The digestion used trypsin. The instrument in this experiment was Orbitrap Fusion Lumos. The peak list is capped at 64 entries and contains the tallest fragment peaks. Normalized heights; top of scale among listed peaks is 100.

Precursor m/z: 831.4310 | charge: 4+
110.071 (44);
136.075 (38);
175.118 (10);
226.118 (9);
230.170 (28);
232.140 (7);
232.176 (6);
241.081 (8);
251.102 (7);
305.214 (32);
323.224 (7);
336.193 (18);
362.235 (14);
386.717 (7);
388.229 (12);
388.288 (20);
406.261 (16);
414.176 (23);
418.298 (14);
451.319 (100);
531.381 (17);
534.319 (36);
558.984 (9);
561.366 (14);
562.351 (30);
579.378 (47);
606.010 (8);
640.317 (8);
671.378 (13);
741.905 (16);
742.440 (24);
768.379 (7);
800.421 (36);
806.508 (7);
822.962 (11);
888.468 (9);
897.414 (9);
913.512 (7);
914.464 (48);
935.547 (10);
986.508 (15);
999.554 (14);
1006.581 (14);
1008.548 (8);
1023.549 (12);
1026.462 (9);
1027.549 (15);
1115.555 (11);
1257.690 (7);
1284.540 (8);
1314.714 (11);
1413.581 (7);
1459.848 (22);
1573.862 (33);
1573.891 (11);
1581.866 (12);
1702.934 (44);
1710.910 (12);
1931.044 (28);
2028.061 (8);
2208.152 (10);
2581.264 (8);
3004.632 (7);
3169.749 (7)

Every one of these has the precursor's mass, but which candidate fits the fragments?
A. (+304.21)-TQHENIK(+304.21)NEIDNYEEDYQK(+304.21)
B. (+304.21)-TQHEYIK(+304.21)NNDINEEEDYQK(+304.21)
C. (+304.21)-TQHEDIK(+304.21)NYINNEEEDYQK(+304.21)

Answer: A
b and y ions matched: 19 for A, 12 for B and 12 for C.

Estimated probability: 0.99
Assigned peaks: 451.319 -> y1+ +K(+304.21) | 579.378 -> y2+ +Q | 742.440 -> y3+ +Y | 986.508 -> y5+ +ED | 1115.555 -> y6+ +E | 406.261 -> b1+ +(+304.21)-T | 534.319 -> b2+ +Q | 671.378 -> b3+ +H | 336.193 -> b3++ | 800.421 -> b4+ +E | 914.464 -> b5+ +N | 1027.549 -> b6+ +I | 1459.848 -> b7+ +K(+304.21) | 1573.891 -> b8+ +N | 1702.934 -> b9+ +E | 606.010 -> b10+++ +I | 1931.044 -> b11+ +D | 2208.152 -> b13+ +NY | 2581.264 -> b16+ +EED | 561.366 -> y2-H2O+ | 562.351 -> y2-NH3+ | 2028.061 -> b12-NH3+ | 999.554 -> a6+ | 110.071 -> immonium H | 136.075 -> immonium Y | 305.214 -> whole tag